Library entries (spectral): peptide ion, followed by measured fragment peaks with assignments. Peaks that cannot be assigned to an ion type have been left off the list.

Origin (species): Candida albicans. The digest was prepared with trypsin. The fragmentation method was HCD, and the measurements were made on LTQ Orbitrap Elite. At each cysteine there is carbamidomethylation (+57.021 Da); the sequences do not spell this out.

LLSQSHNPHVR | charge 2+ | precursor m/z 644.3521
101.072 16 Q immonium
110.073 35 H immonium
175.120 54 y1+
199.182 66 a2+
227.177 26 b2+
274.188 11 y2+
508.304 100 y4+
522.755 13 y9-NH3++
531.269 38 y9++
587.807 15 y10++
622.348 39 y5+
759.402 36 y6+
780.404 16 b7+
846.445 48 y7+
974.491 18 y8+
1061.529 56 y9+
P(correct): 0.99